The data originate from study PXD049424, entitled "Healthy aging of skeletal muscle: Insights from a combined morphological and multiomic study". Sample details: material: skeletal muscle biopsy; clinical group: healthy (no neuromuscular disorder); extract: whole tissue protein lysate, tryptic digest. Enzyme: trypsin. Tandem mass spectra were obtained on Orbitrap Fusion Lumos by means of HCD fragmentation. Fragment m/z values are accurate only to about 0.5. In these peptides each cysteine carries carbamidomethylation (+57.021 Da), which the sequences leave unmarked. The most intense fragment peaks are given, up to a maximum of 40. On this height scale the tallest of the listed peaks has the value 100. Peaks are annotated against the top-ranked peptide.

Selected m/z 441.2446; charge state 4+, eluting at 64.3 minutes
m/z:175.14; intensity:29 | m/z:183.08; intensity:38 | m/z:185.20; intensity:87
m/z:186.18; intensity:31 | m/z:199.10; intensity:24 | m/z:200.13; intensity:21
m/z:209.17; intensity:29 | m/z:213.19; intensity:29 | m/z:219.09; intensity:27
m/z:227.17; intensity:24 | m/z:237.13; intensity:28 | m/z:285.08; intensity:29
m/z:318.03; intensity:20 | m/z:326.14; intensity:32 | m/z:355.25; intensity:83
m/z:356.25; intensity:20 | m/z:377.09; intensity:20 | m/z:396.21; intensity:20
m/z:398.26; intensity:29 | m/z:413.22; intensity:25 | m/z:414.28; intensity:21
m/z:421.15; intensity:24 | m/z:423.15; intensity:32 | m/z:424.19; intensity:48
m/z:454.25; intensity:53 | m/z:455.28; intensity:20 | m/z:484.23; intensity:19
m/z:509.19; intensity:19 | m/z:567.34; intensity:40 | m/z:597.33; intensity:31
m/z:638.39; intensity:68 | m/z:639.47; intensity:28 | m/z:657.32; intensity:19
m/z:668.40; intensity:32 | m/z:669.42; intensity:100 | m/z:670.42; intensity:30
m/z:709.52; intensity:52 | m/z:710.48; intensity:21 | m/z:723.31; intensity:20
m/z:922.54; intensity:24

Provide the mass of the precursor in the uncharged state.
1760.949 Da, the result of (m/z minus 1.00728) times 4.

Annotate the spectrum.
{"183.08": "b2-NH3", "355.25": "y3", "356.25": "y3 isotope", "421.15": "y8^2 or y12-H2O^3", "454.25": "y4", "455.28": "y4 isotope", "484.23": "b4", "567.34": "y5", "597.33": "b5", "638.39": "y6", "639.47": "y6 isotope", "709.52": "y7", "710.48": "y7 isotope", "922.54": "b8"}

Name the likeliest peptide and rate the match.
1. AQFHLPLDMAALVHAK	99%

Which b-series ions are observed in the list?
b4, b5 and b8.